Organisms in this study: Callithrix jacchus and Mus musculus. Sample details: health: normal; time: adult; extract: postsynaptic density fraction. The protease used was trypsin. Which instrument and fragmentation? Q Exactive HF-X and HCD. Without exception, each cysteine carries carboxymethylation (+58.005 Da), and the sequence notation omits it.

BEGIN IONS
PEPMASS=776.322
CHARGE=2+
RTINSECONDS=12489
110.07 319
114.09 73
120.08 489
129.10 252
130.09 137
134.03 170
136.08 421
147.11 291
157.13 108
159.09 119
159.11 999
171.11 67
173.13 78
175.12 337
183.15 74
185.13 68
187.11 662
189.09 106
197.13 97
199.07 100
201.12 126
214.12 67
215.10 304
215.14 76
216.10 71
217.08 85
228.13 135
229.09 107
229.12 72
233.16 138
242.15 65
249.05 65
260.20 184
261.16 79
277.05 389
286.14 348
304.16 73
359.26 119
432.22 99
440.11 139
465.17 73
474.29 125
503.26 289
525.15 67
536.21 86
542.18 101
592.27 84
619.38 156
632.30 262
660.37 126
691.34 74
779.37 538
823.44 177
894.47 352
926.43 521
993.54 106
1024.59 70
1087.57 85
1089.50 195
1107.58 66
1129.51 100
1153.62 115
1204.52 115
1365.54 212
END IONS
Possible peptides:
* SVCDYFFEAQER | 0.99
Chemical formula: C68H94N16O24S; Monoisotopic mass: 1550.6348 Da; Explained intensity: 49%; Bonds covered: 10 of 11; Neutral mass: 1550.629 Da; Residues whose order the peaks leave open: S1-V2
Annotated peaks:
  120.08 imm F
  136.08 imm Y
  159.11 a2
  175.12 y1
  187.11 b2
  249.05 int(CD-CO)
  277.05 int(CD)
  304.16 y2
  432.22 y3
  440.11 int(CDY)
  503.26 y4
  632.30 y5
  779.37 y6
  926.43 y7
  1089.50 y8
  1204.52 y9
  1365.54 y10
Likely co-fragmented peptide: DTNNNVAYWDVLK (2+), giving y1 147.11, b2 217.08, y2 260.20, y3 359.26, y4 474.29, y5 660.37, y6 823.44, y7 894.47, y8 993.54, y9 1107.58